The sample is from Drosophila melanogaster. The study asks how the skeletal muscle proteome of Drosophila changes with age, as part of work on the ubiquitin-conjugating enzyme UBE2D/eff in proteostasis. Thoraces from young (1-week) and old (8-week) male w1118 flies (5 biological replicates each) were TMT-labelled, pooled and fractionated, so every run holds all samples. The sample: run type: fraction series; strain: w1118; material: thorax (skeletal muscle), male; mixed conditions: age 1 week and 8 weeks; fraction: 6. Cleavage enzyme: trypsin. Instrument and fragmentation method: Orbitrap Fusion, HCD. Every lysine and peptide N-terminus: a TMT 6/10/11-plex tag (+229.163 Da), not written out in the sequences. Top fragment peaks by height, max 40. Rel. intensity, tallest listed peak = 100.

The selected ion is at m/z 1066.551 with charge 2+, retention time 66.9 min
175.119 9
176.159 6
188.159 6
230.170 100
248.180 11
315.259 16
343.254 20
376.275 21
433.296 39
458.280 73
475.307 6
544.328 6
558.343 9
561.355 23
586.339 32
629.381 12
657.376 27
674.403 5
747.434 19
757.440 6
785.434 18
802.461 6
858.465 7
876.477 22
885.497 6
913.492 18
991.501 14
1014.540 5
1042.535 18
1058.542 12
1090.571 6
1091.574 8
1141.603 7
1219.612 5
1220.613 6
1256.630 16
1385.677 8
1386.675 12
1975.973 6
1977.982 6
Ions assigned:
intact tag: 230.17
b2: 458.28
y2: 433.30
b3: 586.34
b4: 657.38
y3: 561.36
y5: 876.48
y1: 376.28
b1: 343.25
y4: 747.43
b5: 785.43
b7: 1042.54
b6: 913.49
b9: 1256.63
a1: 315.26
y6: 991.50
a4: 629.38
b10 13C: 1386.68
a3: 558.34
y7 13C: 1091.57
b10: 1385.68
y5-H2O: 858.47
b8: 1141.60
a5: 757.44
a6: 885.50
y7: 1090.57
y3-NH3: 544.33
y8 13C: 1220.61
a7: 1014.54
y8: 1219.61
Candidate peptides:
- LDQAQQEVDEWQGK (99%)
Elemental formula: C87[13C]8H148N22[15N]2O31
Calculated mass: 2131.0951 Da
Matched intensity: 89%
Cleavages seen: 13 of 13
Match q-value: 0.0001
Protein: RE32163p (Snx1, Q8MS29)
Location: 382-395
Protein's organism: Drosophila melanogaster
Observed mass: 2131.087 Da